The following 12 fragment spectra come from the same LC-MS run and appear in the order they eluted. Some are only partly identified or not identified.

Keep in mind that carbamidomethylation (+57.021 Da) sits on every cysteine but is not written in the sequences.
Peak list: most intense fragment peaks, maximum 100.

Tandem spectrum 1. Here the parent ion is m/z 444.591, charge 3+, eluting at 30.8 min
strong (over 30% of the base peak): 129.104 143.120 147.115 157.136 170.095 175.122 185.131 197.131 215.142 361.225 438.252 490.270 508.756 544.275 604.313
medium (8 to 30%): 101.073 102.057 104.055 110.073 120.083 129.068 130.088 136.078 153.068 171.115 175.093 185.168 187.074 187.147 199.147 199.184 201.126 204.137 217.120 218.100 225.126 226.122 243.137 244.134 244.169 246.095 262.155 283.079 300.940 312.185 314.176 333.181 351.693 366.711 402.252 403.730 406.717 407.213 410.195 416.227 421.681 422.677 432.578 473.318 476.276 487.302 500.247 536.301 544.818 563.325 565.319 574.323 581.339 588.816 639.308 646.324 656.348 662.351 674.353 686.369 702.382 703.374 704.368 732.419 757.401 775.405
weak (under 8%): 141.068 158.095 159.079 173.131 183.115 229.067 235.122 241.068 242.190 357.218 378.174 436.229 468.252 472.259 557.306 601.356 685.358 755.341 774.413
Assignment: ELDKLKNEVSR picked at isotope +1, 99%
Annotation: a1 102.057 | y1-NH3 158.095 | y1 175.122 | a2 215.142 | b2-H2O 225.126 | b4-NH3++ 235.122 | b2 243.137 | y2 262.155 | LDK internal 357.218 | y3 361.225 | y6++ 366.711 | p-H2O+++ 438.252 | b4-H2O 468.252 | y4-H2O 472.259 | y8++ 487.302 | y4 490.270 | y9-NH3++ 536.301 | y9++ 544.818 | b5-H2O 581.339 | y10++ 601.356 | y5 604.313

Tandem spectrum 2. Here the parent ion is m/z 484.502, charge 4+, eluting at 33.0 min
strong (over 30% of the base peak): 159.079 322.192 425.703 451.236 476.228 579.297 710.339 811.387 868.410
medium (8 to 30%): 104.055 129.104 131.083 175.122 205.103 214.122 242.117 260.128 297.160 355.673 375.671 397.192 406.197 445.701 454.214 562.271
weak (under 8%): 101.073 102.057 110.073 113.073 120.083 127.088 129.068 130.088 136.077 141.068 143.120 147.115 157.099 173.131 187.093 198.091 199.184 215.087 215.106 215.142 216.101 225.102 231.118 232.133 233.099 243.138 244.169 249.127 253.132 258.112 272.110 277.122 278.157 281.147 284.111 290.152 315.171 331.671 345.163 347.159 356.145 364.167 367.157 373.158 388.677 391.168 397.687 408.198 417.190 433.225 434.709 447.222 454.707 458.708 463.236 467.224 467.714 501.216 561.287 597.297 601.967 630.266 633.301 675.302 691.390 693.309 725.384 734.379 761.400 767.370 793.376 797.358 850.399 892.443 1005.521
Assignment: LESHPEHVIMKPEEMK picked at isotope +1, 90%
Annotation: imm. E 102.057 | imm. M 104.055 | imm. H 110.073 | y1-H2O 129.104 | y1-NH3 130.088 | y1 147.115 | a2 215.142 | b2 243.138 | y2 278.157 | b4 467.224 | y5 633.301 | y12-H2O++ 725.384 | y12++ 734.379 | y6 761.400 | y7 892.443 | y8 1005.521

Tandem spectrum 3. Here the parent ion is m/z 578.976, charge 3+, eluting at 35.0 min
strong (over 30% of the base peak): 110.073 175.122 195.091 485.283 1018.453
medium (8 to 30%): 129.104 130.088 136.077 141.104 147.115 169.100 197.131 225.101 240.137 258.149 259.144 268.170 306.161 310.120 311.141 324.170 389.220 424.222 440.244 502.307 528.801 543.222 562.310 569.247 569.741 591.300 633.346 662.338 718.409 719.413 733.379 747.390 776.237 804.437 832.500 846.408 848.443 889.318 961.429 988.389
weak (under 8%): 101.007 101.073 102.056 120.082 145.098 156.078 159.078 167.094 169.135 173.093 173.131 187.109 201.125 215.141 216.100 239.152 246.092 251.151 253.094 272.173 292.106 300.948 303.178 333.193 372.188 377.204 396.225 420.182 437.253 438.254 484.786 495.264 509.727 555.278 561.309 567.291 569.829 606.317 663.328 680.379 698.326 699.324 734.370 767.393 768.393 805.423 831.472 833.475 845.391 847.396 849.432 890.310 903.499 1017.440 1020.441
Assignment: QKITAENTTNMLNQK picked at isotope +1, 90%
Annotation: a1 101.073 | imm. E 102.056 | b2-H2O++ 120.082 | y1-H2O 129.104 | y1-NH3 130.088 | y1 147.115 | b2-H2O 239.152 | b2-NH3 240.137 | y2-NH3 258.149 | y3-NH3 372.188 | y3 389.220 | y4-NH3 485.283 | y4 502.307 | y5 633.346 | y6 747.390 | b7-NH3 768.393 | y7 848.443

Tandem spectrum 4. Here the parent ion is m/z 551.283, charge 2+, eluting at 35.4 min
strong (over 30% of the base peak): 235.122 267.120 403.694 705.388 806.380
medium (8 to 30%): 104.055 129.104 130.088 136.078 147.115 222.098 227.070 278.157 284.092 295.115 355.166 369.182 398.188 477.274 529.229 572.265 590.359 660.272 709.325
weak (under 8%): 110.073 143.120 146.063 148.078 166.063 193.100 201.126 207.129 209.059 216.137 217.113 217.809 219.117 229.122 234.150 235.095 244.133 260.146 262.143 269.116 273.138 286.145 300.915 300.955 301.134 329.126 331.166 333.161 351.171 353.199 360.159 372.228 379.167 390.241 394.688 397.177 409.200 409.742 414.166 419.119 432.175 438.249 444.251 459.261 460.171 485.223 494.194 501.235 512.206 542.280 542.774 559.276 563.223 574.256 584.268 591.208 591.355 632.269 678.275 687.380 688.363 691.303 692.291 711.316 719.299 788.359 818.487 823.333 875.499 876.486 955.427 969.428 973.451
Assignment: EN[Ammonia-loss]GIDLSKDK, 75%
Annotation: y1-H2O 129.104 | y1-NH3 130.088 | y1 147.115 | b2-H2O 209.059 | b2 227.070 | y2-H2O 244.133 | y2 262.143 | b3 284.092 | GID internal 286.145 | SKD internal 331.166 | y6++ 353.199 | a4 369.182 | y3-H2O 372.228 | b4-H2O 379.167 | y3 390.241 | b4 397.177 | y7++ 409.742 | y8++ 438.249 | DLSK internal 444.251 | y4-H2O 459.261 | y4 477.274 | b5-H2O 494.194 | b5 512.206 | p-H2O++ 542.280 | p-NH3++ 542.774 | y5 590.359 | y6-H2O 687.380 | y6-NH3 688.363 | y6 705.388 | y8 875.499

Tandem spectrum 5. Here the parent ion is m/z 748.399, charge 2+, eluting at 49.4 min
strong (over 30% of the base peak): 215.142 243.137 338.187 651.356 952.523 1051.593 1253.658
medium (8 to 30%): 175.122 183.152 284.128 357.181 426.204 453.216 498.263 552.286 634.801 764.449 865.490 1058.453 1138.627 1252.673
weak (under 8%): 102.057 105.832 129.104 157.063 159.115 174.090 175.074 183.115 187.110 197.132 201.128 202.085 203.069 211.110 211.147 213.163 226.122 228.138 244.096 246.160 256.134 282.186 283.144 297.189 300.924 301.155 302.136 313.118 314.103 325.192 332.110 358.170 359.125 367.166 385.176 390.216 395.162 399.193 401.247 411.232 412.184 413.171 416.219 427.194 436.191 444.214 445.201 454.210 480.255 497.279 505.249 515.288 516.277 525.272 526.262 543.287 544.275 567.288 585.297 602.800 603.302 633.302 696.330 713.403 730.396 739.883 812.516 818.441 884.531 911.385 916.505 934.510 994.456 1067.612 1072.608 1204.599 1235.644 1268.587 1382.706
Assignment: LENSVSTIVVDYR picked at isotope +1, 60%; alternatively LEN[Deamidated]SVSTIVVDYR, 30%
A deamidated peptide is hard to tell from a heavier isotope of the unmodified one.
Annotation (best match): imm. E 102.057 | SV-CO internal 159.115 | NS-CO internal 174.090 | y1 175.122 | SV internal 187.110 | NS internal 202.085 | IV internal 213.163 | a2 215.142 | b2 243.137 | EN internal 244.096 | NSV-H2O internal 283.144 | NSV internal 301.155 | y2 338.187 | b3 357.181 | VSTI internal 401.247 | a4 416.219 | b4-H2O 426.204 | y3-NH3 436.191 | b4 444.214 | y3 453.216 | a5 515.288 | b5-H2O 525.272 | b5-NH3 526.262 | b5 543.287 | y4 552.286 | y5 651.356 | y6 764.449 | y7 865.490 | y8-H2O 934.510 | y8 952.523 | y9 1051.593 | y10 1138.627 | y11-NH3 1235.644 | y11 1252.673

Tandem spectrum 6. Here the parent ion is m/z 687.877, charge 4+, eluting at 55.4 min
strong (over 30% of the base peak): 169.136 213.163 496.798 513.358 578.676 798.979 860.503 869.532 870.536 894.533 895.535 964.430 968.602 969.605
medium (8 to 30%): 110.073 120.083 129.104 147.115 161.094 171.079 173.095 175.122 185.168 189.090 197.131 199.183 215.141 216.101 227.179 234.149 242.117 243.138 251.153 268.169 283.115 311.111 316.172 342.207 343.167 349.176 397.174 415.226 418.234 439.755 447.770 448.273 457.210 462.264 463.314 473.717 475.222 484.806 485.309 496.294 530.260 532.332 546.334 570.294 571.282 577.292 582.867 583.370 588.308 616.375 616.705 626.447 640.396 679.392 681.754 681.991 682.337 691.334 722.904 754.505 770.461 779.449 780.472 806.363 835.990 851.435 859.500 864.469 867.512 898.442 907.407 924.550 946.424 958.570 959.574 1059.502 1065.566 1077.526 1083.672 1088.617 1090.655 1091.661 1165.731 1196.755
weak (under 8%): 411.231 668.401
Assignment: TSATNIADKKPFAVLLLGTDNDLDSK picked at isotope +1, 99%
Annotation: imm. F 120.083 | y1-H2O 129.104 | y1 147.115 | a2 161.094 | b2-H2O 171.079 | b2 189.090 | y2 234.149 | b3-H2O 242.117 | PFA internal 316.172 | b4-H2O 343.167 | y3 349.176 | b5-H2O 457.210 | y4 462.264 | y9-H2O++ 473.717 | b5 475.222 | y10-H2O++ 530.260 | b6-H2O 570.294 | b6-NH3 571.282 | y5 577.292 | b6 588.308 | y6 691.334 | b14++ 722.904 | b15++ 779.449 | y7 806.363 | b16++ 835.990 | y8 907.407 | y9-H2O 946.424 | y9 964.430 | y10-H2O 1059.502 | y10 1077.526

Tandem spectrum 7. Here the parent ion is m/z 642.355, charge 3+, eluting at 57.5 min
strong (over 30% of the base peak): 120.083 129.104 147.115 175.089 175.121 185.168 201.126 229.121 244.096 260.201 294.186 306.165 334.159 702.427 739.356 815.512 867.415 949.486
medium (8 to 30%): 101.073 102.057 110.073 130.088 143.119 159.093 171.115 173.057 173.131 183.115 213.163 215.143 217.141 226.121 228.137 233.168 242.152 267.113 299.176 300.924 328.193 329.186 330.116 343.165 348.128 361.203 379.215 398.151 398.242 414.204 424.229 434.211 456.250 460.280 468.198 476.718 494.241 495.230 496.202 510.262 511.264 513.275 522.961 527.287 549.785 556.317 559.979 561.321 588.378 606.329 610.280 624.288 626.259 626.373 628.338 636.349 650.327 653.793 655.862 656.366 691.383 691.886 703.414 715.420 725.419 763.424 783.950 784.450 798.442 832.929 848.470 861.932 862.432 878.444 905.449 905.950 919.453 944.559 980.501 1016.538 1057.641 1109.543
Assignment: DIEHMLQLEINKAELK picked at isotope +1, 99%
Annotation: imm. Q 101.073 | imm. E 102.057 | imm. H 110.073 | y1-H2O 129.104 | y1-NH3 130.088 | y1 147.115 | a2 201.126 | b2 229.121 | y2 260.201 | KAE internal 329.186 | b7++ 434.211 | y4 460.280 | b4 495.230 | y5 588.378 | p-NH3+++ 636.349 | y6 702.427 | y12++ 715.420 | b6 739.356 | y13++ 783.950 | y13++ M+1 784.450 | y7 815.512 | b14++ 832.929 | y14++ 848.470 | b7 867.415 | y8 944.559 | b8 980.501 | y9 1057.641 | b9 1109.543

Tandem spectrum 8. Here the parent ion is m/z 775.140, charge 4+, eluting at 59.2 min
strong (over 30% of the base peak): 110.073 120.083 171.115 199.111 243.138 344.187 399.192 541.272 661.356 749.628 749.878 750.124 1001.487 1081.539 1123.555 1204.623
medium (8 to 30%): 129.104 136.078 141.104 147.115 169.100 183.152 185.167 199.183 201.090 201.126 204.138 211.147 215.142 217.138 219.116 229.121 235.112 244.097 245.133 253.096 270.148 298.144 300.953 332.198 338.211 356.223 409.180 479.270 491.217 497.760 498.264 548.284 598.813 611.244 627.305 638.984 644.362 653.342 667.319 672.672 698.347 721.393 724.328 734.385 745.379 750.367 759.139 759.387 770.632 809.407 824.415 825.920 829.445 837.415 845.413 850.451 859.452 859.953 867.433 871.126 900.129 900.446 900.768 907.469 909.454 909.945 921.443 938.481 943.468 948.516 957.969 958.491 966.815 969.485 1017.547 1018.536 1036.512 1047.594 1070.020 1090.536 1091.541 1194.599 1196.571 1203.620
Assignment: TPAEVEAFIHPTEEVIHDPFLLSDM[Oxidation]DK picked at isotope +1, 99%
Annotation: imm. H 110.073 | imm. F 120.083 | y1-H2O 129.104 | y1 147.115 | a2 171.115 | b2 199.111 | b3 270.148 | PAE internal 298.144 | b4 399.192 | y3 409.180 | EVIH internal 479.270 | b5 498.264 | y9++ 541.272 | b10++ 548.284 | y5 611.244 | b6 627.305 | y11++ 667.319 | b18+++ 672.672 | b7 698.347 | y6 724.328 | y26++++ 749.628 | y26++++ M+1 749.878 | y26++++ M+2 750.124 | p-NH3++++ 770.632 | b15++ 825.920 | b22+++ 829.445 | y7 837.415 | b8 845.413 | y23+++ 900.129 | y25+++ 966.815 | y17++ 1001.487 | y18++ 1070.020 | y9 1081.539 | y10 1196.571

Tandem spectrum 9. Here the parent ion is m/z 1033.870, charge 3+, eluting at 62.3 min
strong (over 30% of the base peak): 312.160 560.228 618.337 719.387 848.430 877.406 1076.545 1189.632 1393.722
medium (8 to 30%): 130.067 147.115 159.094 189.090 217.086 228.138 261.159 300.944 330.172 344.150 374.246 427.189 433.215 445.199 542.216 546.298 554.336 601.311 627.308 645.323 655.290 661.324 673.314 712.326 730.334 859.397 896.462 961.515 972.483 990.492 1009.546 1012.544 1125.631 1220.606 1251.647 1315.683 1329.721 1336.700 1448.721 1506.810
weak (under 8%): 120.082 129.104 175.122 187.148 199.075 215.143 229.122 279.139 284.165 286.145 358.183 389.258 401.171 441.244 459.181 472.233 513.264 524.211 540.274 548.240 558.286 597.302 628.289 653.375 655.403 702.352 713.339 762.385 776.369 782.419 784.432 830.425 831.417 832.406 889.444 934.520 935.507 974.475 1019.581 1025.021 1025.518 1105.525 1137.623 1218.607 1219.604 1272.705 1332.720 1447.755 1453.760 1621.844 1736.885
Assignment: VQ[Deamidated]LGLADAHGDAAIDWTLNQLNETYTLR, 45%; alternatively VQLGLADAHGDAAIDWTLNQLNETYTLR picked at isotope +1, 40%
A deamidated peptide is hard to tell from a heavier isotope of the unmodified one.
Annotation (best match): imm. W 159.094 | y1 175.122 | b2 229.122 | y3 389.258 | y5 653.375 | y6 782.419 | b9-NH3 889.444 | y7 896.462 | y8 1009.546 | b13 1220.606 | y10 1251.647 | b14-H2O 1315.683 | b15 1448.721

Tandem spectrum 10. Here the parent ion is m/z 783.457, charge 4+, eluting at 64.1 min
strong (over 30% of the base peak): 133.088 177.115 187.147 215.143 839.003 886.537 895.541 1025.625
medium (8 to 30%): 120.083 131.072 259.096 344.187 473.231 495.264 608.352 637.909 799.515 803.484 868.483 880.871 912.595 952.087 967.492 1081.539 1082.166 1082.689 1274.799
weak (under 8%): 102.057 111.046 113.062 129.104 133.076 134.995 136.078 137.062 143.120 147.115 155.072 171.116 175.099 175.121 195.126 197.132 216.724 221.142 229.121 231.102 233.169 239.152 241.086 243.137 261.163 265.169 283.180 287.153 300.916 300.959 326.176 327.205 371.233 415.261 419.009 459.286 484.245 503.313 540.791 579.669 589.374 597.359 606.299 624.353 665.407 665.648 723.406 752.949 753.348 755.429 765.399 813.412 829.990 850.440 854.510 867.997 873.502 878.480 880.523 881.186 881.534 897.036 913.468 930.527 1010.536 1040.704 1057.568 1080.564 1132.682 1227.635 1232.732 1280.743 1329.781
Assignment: TLEEPPSNVIFILATTEPHKLPLTIISR picked at isotope +1, 99%
Annotation: imm. E 102.057 | imm. F 120.083 | y1 175.121 | a2 187.147 | b2-H2O 197.132 | b2 215.143 | TE internal 231.102 | IF-CO internal 233.169 | EE-H2O internal 241.086 | LE internal 243.137 | EE internal 259.096 | IF internal 261.163 | b3-H2O 326.176 | NVI internal 327.205 | b3 344.187 | TIIS internal 415.261 | b4 473.231 | PPSNV internal 495.264 | y5 589.374 | y16+++ 597.359 | PPSNVI internal 608.352 | y11++ 637.909 | y13++ 752.949 | y7 799.515 | y14++ 803.484 | y15-H2O++ 829.990 | y15++ 839.003 | y16-H2O++ 886.537 | y16++ 895.541 | y8 912.595 | y17++ 952.087 | b9 967.492 | y18++ 1025.625 | y9 1040.704 | b10 1080.564 | y19++ 1082.166 | b11 1227.635 | y11 1274.799 | y23++ 1280.743

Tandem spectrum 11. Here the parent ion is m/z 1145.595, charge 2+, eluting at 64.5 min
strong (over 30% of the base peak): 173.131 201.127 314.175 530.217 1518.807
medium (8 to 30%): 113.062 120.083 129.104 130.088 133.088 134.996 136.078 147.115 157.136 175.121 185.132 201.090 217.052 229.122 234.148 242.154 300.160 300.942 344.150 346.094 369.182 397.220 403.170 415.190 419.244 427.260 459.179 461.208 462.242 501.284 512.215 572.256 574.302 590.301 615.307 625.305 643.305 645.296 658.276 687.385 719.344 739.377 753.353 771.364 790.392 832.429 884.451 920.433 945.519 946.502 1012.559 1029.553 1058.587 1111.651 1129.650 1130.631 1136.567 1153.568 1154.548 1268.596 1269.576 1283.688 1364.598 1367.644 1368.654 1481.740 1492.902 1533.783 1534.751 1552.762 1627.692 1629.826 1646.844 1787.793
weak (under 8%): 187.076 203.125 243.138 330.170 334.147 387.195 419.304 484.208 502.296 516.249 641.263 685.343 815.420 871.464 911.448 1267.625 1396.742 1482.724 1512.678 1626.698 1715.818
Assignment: ALDDDIQPYEAIIIEQWEK picked at isotope +1, 90%
Annotation: y1-H2O 129.104 | y1-NH3 130.088 | imm. Y 136.078 | y1 147.115 | a2 157.136 | b2 185.132 | b3 300.160 | EAI internal 314.175 | LDD internal 344.150 | DDD internal 346.094 | a4 387.195 | b4 415.190 | EAII internal 427.260 | LDDD internal 459.179 | PYEA internal 461.208 | y3 462.242 | b5 530.217 | y4 590.301 | a6 615.307 | b6 643.305 | PYEAII internal 687.385 | y5 719.344 | b7-H2O 753.353 | b7 771.364 | y13-NH3++ 815.420 | y6 832.429 | y14-H2O++ 871.464 | y7 945.519 | y9 1129.650 | p-NH3++ 1136.567 | y12 1518.807 | y13-NH3 1629.826

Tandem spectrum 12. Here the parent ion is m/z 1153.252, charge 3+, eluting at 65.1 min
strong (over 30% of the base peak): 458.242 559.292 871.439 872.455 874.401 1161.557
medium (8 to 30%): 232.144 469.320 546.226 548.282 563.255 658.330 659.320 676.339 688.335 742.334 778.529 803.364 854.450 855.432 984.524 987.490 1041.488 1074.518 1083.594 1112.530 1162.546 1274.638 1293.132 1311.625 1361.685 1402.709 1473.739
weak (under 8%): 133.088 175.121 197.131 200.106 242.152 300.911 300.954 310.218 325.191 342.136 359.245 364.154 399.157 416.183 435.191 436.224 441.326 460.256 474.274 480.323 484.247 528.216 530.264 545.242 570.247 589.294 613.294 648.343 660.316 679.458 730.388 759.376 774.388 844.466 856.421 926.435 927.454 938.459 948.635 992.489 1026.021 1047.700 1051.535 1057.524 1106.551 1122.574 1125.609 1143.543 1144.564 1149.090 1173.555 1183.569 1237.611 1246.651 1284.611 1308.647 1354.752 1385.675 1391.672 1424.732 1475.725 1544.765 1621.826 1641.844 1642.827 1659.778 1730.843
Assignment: QASEFLPVPGVTEEELADAAQLSSLADETPEGR picked at isotope +1, 99%
Annotation: y1 175.121 | PV internal 197.131 | b2 200.106 | y2 232.144 | QL internal 242.152 | LPV internal 310.218 | SEF internal 364.154 | b4-NH3 399.157 | b4 416.183 | ASEF internal 435.191 | y4 458.242 | PGVTE internal 484.247 | b5-H2O 545.242 | b5-NH3 546.226 | y5 559.292 | b5 563.255 | PGVTEE internal 613.294 | a6 648.343 | b6-H2O 658.330 | b6 676.339 | y6 688.335 | y7 803.364 | a8 844.466 | b8-H2O 854.450 | b8-NH3 855.432 | b8 872.455 | y8 874.401 | y9 987.490 | y30+++ 1057.524 | y10 1074.518 | b11 1125.609 | y11-H2O 1143.543 | y11 1161.557 | y12 1274.638 | y25-NH3++ 1284.611 | y25++ 1293.132 | y13-NH3 1385.675 | y13 1402.709 | y14 1473.739 | y15 1544.765 | y17 1730.843

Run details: Conditions of this sample: material: bacterial cells; medium: meat simulation medium; time: exponential growth phase. Protein digestion was performed with trypsin. Fragmentation by HCD; spectra measured on Q Exactive HF-X.